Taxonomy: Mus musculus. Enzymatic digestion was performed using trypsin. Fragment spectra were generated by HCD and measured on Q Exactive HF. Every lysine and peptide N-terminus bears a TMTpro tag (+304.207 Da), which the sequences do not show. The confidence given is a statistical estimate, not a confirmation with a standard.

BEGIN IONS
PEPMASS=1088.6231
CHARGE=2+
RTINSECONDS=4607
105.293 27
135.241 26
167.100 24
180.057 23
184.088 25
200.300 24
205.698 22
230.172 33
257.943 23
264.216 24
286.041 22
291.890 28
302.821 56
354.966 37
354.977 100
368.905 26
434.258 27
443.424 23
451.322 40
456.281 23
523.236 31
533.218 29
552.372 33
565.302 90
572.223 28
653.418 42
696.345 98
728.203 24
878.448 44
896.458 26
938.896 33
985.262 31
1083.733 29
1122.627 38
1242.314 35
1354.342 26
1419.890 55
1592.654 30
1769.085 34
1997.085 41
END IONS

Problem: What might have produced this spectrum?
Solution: EMMLSIINSSITTK
Conf.: 99%

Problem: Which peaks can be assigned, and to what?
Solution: b1 = 434.258, y1 = 451.322, y2 = 552.372, b2 = 565.302, y3 = 653.418, b3 = 696.345, b5-H2O = 878.448, b5 = 896.458, b7 = 1122.627

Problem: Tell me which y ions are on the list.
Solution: y1, y2 and y3.